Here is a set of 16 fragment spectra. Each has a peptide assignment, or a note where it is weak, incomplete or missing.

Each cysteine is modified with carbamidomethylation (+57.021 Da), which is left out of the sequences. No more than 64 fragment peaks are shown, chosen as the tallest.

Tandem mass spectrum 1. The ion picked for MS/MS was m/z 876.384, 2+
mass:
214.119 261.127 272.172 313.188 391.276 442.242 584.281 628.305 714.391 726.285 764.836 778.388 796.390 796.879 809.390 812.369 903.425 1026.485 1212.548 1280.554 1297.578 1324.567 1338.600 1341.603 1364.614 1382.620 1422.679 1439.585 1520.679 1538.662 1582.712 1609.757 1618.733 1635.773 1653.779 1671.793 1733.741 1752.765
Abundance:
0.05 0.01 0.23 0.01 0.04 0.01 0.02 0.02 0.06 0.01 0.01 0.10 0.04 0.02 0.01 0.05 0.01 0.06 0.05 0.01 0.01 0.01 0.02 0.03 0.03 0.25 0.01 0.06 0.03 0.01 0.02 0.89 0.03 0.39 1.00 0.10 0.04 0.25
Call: unassigned

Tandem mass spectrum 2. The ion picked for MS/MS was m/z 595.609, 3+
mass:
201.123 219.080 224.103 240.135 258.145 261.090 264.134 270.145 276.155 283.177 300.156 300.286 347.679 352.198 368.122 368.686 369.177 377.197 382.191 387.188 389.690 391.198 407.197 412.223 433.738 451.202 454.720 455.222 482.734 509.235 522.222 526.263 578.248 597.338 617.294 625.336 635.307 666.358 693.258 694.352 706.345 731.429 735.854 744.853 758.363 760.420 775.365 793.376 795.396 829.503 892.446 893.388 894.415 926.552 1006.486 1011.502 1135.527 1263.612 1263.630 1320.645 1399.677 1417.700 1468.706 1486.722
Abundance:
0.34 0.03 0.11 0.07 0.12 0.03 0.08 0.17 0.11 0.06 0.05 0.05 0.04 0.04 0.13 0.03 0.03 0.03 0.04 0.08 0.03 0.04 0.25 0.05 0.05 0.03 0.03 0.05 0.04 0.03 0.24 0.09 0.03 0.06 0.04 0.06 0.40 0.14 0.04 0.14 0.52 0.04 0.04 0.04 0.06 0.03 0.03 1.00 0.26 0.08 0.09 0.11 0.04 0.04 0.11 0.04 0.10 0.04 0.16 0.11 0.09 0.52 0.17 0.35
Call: none found

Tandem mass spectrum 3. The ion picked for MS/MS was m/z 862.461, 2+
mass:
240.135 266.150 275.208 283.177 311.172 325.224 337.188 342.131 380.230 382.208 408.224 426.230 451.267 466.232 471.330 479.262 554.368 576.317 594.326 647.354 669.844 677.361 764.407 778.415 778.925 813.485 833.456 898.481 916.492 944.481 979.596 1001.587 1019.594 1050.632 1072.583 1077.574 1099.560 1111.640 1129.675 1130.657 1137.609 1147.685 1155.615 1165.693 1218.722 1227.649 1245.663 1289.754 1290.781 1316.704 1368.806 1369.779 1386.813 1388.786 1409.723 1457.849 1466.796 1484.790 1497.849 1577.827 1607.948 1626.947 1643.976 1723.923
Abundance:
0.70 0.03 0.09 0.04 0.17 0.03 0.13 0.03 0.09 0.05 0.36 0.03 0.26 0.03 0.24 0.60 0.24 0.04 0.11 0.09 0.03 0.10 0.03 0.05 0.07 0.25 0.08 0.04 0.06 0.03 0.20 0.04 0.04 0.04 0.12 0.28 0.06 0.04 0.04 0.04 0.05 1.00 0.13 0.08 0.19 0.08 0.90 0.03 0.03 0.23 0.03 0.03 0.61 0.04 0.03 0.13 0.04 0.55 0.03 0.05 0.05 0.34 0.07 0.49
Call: unidentified

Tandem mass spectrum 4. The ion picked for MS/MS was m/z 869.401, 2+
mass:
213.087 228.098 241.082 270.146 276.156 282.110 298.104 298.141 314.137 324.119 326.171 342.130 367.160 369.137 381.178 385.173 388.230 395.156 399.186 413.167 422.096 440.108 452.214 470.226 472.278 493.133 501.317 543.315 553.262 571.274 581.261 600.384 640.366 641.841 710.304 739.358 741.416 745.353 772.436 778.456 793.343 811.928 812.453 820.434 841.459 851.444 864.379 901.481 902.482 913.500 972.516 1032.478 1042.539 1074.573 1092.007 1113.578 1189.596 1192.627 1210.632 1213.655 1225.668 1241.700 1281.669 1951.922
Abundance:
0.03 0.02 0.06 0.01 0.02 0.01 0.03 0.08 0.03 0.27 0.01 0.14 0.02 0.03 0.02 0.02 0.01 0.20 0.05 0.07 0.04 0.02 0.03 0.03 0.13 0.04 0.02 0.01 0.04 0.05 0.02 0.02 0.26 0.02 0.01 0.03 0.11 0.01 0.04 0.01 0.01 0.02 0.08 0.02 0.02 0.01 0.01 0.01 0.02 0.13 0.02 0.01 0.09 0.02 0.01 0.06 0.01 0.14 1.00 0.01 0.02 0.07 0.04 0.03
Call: no peptide assigned

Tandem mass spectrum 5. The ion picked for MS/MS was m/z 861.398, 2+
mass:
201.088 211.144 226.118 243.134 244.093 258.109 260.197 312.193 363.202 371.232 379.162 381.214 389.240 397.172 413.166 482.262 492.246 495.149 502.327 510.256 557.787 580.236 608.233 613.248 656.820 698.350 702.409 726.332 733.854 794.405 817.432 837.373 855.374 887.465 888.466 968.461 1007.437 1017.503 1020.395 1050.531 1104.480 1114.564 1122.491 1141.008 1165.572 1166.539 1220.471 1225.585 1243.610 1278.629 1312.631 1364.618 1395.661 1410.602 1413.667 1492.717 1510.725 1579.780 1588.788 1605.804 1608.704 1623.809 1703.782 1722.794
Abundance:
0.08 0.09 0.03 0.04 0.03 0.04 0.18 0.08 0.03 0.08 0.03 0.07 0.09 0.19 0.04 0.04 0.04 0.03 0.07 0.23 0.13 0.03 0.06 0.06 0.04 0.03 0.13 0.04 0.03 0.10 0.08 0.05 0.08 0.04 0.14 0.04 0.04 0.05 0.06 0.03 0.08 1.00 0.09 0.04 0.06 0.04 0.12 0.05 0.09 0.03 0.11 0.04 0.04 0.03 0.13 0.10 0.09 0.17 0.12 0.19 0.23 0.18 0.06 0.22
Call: no reliable match

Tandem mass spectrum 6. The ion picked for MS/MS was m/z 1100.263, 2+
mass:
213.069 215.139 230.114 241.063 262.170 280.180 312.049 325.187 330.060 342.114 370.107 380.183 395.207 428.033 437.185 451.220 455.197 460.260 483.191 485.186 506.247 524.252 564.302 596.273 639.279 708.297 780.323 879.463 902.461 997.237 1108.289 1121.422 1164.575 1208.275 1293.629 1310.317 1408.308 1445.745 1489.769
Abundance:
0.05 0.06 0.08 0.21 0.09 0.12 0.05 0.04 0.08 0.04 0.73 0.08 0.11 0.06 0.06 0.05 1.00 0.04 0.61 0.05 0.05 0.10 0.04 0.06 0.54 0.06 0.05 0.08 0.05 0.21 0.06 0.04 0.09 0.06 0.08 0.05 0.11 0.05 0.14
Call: no peptide assigned

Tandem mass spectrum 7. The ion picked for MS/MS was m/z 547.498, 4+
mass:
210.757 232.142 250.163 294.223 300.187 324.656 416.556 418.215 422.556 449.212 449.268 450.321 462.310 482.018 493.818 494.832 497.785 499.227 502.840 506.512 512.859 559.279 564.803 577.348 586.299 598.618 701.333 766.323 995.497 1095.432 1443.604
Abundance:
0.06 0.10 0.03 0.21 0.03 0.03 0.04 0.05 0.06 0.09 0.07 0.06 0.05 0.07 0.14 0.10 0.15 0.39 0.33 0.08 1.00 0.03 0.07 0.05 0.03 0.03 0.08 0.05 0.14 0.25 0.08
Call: unknown

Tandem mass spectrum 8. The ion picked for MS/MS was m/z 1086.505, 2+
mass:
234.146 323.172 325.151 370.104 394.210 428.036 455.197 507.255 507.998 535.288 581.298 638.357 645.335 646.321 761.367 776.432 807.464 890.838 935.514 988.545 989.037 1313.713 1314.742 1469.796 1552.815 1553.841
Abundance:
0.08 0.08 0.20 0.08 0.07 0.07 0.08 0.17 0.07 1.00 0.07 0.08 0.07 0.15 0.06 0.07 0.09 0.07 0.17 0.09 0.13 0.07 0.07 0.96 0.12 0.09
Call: (+42.01)-AAAS(+79.97)VT(+79.97)PPGSLELLQPGFSK
Probability correct: 0.85
Runners-up: none in contention
Mods: acetylation on the N-terminus, phosphorylation on S4 and phosphorylation on T6
Monoisotopic mass: 2170.9953 Da
Bond coverage: 5 of 19
Species: Homo sapiens
Stretches of unproven order: A1-T6, G9-L13, L14-Q15, P16-F18, S19-K20
Labelled peaks:
y2 234.146
b4-H3PO4 325.151
y5 535.288
internal-PPGSLE 581.298
y12²⁺ 638.357
y6-H2O 645.335
y6-NH3 646.321
y7 776.432
y14 1469.796

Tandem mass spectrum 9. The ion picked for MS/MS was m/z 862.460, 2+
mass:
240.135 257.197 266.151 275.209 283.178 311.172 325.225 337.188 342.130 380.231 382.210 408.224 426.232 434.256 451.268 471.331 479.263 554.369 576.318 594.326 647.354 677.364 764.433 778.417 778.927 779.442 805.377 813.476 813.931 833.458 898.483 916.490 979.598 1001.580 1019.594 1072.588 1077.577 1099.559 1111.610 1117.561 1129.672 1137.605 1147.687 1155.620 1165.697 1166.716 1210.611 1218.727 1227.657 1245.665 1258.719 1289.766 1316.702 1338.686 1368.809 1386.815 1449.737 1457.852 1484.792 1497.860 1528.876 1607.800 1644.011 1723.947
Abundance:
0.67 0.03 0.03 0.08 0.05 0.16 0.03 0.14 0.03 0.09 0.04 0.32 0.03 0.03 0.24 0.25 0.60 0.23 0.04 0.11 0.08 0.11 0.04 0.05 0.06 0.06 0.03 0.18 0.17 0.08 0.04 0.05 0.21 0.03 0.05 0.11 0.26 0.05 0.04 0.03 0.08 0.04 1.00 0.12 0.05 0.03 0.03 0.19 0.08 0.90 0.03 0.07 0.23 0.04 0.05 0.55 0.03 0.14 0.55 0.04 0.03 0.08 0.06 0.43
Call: none found

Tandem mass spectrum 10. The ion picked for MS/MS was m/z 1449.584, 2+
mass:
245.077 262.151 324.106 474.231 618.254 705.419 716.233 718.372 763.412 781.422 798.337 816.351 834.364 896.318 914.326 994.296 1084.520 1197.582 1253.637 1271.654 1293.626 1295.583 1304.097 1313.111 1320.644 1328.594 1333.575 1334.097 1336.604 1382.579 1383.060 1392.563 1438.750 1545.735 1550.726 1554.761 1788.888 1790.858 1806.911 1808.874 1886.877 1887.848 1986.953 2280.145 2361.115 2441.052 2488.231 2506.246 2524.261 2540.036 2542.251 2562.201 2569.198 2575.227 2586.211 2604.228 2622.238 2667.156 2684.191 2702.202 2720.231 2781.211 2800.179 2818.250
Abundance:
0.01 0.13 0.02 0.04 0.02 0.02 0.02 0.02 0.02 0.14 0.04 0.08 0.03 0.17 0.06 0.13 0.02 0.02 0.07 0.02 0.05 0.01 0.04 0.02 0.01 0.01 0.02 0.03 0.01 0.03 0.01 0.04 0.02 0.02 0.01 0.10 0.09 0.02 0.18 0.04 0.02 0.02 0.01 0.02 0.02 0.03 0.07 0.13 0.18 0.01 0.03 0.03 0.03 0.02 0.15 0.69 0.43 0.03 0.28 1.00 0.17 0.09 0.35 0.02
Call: unassigned

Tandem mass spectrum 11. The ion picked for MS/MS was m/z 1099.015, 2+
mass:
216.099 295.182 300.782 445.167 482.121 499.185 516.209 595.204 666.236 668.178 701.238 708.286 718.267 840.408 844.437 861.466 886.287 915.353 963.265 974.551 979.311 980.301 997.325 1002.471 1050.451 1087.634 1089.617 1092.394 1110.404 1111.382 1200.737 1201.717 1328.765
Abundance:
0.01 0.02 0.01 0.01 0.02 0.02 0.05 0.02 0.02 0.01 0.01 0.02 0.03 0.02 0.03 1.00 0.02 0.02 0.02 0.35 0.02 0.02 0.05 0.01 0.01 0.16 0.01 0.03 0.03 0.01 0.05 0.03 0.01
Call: no confident match

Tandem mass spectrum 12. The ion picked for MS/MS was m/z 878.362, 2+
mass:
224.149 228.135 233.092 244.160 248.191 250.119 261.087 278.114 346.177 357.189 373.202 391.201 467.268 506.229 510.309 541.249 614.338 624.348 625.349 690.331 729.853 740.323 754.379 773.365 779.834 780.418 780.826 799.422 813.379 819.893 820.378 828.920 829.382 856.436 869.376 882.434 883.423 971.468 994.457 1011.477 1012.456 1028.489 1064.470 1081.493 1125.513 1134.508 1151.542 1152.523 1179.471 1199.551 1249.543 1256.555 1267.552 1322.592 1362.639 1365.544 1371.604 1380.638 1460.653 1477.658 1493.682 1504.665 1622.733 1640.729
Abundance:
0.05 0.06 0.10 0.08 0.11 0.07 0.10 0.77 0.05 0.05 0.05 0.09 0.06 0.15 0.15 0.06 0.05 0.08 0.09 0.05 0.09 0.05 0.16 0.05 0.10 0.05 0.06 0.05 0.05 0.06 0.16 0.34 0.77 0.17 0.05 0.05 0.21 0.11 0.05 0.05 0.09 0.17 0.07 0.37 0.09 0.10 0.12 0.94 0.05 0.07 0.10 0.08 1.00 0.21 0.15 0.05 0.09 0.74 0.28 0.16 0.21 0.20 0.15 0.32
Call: no peptide assigned

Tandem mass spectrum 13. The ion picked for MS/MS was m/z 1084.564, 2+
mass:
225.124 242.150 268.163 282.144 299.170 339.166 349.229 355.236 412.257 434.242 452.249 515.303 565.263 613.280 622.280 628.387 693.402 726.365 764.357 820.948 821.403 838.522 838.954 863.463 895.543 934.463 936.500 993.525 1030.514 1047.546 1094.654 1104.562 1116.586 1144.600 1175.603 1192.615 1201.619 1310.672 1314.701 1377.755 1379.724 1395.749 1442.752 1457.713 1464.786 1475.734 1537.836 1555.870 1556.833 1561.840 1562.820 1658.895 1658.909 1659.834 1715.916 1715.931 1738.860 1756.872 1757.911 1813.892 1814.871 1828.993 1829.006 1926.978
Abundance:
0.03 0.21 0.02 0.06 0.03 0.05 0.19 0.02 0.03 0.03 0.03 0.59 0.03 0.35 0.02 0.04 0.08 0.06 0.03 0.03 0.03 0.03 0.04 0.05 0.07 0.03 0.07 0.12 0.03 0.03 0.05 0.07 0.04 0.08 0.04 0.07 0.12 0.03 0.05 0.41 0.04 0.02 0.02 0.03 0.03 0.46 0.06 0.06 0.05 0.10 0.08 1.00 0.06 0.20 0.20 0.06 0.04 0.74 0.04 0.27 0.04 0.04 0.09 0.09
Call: LQIGPIPRINGM(+15.99)PEVQDM(+15.99)K
Probability correct: 0.25
Runners-up: none in contention
Labelled peaks:
b2-NH3 225.124
b2 242.150
internal-IGP 268.163
internal-QIG 299.170
b3 355.236
b4 412.257
y14-H2O²⁺ 821.403
y15-H2O 1738.860
y15 1756.872
y16 1813.892
y17 1926.978

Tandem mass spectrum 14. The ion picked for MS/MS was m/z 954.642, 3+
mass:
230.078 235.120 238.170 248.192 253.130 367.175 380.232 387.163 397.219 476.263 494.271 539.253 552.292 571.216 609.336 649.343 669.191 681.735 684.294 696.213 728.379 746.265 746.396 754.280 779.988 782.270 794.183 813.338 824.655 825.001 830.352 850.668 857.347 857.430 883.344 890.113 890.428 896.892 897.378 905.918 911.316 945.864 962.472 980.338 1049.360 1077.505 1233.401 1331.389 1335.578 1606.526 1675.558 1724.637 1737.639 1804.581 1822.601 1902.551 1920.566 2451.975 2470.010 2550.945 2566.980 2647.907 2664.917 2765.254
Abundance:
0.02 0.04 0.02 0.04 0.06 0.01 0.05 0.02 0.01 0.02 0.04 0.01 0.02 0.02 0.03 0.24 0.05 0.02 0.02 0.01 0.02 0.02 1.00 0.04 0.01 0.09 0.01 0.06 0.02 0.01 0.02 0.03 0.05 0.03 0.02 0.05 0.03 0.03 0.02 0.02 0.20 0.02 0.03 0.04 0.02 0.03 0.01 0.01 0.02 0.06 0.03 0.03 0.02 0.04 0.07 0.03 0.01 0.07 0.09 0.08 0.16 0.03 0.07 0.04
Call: unknown

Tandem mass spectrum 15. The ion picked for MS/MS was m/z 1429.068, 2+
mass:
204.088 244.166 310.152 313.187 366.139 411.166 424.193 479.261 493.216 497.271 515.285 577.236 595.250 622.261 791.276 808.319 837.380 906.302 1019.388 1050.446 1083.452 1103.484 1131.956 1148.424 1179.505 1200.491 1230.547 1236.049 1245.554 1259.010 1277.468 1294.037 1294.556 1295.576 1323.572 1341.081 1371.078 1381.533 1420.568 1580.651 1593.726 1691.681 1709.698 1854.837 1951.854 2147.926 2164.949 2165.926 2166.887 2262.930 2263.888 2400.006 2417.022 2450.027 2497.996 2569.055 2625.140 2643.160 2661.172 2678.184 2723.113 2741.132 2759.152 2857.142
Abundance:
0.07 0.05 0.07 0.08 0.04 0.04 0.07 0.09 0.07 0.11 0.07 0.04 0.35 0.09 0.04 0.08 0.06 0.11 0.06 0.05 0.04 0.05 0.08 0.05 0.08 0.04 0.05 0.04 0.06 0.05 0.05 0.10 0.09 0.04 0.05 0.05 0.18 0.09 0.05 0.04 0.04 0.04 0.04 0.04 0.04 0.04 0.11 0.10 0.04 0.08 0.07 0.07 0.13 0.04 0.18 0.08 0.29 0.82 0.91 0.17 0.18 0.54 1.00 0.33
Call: TAHNS(+79.97)EADLEESFNEHELEPSS(+79.97)PK
Probability correct: 0.98
Runners-up: none in contention
Mods: phosphorylation on S5 and phosphorylation on S22
Monoisotopic mass: 2856.1165 Da
Bond coverage: 12 of 23
Species: Homo sapiens
Stretches of unproven order: T1-H3, S5-A7, S12-E15, H16-E17, L18-E19, P20-S21, P23-K24
Labelled peaks:
y2 244.166
b3 310.152
y3-H3PO4 313.187
y3 411.166
b4 424.193
b5-H3PO4 493.216
y5-H3PO4 497.271
y5-H2O 577.236
y5 595.250
b6-H3PO4 622.261
b7 791.276
b8-H3PO4 808.319
y7 837.380
b8 906.302
b9 1019.388
b10-H3PO4 1050.446
y9 1103.484
b19²⁺ 1131.956
b10 1148.424
b11-H3PO4 1179.505
b11 1277.468
y22-H3PO4²⁺ 1294.037
precursor-NH3²⁺ 1420.568
y13 1580.651
y14-H2O 1691.681
y14 1709.698
y16 1951.854
y21-H3PO4 2450.027
precursor 2857.142

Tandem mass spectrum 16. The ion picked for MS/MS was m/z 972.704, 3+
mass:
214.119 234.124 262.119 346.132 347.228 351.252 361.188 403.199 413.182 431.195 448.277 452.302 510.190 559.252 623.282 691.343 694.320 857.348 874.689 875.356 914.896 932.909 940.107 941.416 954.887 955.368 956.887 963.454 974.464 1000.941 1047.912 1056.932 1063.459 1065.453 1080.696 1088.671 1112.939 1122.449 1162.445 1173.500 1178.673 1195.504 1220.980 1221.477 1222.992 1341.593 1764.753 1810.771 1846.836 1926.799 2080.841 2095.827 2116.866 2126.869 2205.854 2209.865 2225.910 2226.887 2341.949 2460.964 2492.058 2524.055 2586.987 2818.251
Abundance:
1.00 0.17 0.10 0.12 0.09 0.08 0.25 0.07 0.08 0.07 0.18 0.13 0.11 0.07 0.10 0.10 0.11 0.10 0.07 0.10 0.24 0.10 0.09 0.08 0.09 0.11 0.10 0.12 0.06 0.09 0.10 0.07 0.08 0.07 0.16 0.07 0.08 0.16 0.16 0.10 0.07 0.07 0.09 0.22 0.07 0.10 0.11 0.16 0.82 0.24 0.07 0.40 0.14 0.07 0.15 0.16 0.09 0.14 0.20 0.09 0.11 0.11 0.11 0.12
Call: VNFSEEGETEEDDQDS(+79.97)SHS(+79.97)SVTTVK
Probability correct: 0.15
Runners-up: VNFSEEGETEEDDQDS(+79.97)S(+79.97)HSSVTTVK (0.15); VNFSEEGETEEDDQDSS(+79.97)HS(+79.97)SVTTVK (0.15); VNFSEEGETEEDDQDS(+79.97)SHSS(+79.97)VTTVK (0.15)
The site of the modification is ambiguous.
Labelled peaks under the best match:
b2 214.119
y3 347.228
b3 361.188
b4-NH3 431.195
y4 448.277
b5-H2O 559.252
b10 1122.449

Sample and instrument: Source organism: Homo sapiens. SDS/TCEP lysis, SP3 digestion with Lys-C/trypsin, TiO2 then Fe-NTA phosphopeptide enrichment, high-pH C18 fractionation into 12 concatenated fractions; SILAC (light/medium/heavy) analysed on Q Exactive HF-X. Digest: trypsin. The peptides were measured on Q Exactive HF-X. The peak lists were processed by MaxQuant, which moves fragments of known charge to their 1+ m/z.